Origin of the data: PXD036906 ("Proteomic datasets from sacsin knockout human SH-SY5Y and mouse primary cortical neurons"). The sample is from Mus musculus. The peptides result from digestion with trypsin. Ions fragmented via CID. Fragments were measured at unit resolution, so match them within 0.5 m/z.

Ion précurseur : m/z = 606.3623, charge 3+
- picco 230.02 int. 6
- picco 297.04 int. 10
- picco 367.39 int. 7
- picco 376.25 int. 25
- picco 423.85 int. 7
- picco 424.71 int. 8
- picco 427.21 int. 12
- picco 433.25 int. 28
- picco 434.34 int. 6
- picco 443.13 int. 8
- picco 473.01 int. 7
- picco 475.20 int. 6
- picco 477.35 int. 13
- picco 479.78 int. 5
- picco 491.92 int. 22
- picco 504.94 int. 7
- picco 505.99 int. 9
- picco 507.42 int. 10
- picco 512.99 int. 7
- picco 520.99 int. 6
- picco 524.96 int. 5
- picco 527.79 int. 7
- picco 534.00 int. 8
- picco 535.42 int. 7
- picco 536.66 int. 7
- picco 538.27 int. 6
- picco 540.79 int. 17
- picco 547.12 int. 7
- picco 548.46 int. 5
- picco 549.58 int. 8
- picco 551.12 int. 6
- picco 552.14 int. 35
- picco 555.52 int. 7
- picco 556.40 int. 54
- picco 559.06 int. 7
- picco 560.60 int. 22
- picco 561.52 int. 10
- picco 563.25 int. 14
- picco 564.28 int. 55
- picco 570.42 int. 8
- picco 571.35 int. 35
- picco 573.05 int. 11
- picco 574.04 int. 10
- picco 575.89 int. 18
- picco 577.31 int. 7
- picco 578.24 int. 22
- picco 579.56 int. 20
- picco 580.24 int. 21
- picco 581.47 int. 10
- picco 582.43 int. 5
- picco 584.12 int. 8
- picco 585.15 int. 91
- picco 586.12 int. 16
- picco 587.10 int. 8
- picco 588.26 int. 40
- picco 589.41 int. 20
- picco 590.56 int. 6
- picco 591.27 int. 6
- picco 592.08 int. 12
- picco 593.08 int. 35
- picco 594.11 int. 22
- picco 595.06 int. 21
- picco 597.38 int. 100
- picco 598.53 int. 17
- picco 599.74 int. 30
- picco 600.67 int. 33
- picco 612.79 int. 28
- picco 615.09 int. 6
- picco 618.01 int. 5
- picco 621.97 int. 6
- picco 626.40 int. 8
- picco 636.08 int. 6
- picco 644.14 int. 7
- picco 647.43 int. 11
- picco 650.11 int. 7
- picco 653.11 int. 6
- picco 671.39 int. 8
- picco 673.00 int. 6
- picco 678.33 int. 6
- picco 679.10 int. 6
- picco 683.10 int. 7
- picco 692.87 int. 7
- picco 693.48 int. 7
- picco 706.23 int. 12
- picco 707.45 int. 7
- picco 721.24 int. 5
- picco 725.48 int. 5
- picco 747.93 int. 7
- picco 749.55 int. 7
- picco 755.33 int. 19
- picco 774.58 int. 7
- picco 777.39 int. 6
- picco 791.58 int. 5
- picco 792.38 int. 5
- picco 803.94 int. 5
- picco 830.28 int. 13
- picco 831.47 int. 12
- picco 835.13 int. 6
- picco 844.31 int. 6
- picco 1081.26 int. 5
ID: (+229.16)-RLQLIEELC(+57.02)GK(+229.16)
Estimated confidence: 0.95
Precursor error: +0.2 ppm
Explained intensity: 19%
Bond coverage: 6 of 10
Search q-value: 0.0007
Protein: Nesprin-1 (Syne1, Q6ZWR6)
Protein's organism: Mus musculus
Measured neutral mass: 1816.065 Da
Order not fixed by the main ion series: R1-I5
Marked peaks:
* 376.25 = y1+
* 427.21 = b5++
* 433.25 = y2+
* 434.34 = y2+ isotope
* 491.92 = b6++
* 556.40 = b7++
* 593.08 = y3+
* 600.67 = precursor-H2O+++
* 612.79 = b8++
* 692.87 = b9++
* 706.23 = y4+